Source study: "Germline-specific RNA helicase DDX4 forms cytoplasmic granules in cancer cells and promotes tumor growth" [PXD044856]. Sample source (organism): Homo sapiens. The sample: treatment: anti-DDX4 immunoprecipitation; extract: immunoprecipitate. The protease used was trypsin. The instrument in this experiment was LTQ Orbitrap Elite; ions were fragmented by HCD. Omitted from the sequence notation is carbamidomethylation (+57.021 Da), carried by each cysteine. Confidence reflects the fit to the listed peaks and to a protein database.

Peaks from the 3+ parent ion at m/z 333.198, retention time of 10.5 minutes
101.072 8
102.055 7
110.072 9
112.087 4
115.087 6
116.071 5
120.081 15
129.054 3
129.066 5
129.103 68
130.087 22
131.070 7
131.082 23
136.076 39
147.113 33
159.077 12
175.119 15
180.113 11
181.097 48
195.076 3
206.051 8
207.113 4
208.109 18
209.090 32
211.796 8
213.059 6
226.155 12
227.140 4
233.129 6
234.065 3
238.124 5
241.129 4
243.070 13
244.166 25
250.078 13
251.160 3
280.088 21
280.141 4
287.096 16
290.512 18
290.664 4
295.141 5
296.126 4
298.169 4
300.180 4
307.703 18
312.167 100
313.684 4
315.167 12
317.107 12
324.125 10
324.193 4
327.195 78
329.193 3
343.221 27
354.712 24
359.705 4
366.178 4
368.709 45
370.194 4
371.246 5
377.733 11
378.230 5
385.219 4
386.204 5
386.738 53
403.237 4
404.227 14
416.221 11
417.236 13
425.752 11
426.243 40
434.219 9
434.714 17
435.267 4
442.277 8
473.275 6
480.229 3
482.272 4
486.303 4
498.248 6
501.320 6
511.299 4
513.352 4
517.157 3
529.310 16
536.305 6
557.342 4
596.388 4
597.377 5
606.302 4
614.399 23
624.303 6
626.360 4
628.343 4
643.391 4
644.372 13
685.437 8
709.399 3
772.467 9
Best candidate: QPSATRLPK
Certainty: firm
Mods: none | Molecular formula: C43H76N14O13 | Explained intensity: 58% | Cleavages seen: 7 of 8 | Precursor neutral mass: 996.572 Da
Fragment ions: a1 (101.072), imm R-NH3 (112.087), y1-H2O (129.103), y1-NH3 (130.087), internal-SA-CO (131.082), y1 (147.113), internal-SA (159.077), b2-H2O (208.109), b2-NH3 (209.090), y2-H2O (226.155), y2-NH3 (227.140), y2 (244.166), y8 3+ (290.512), b3-H2O (295.141), b3-NH3 (296.126), y5 2+ (307.703), b6-H2O 2+ (312.167), precursor-H2O 3+ (327.195), internal-ATR (329.193), y6 2+ (343.221), b4-H2O (366.178), b7-H2O 2+ (368.709), y7-H2O 2+ (377.733), y7 2+ (386.738), b8-H2O 2+ (417.236), b8 2+ (426.243), y8 2+ (435.267), internal-ATRL (442.277), y4 (513.352), y5-H2O (596.388), y5-NH3 (597.377), y5 (614.399), internal-PSATRL (626.360), y6 (685.437), y7 (772.467)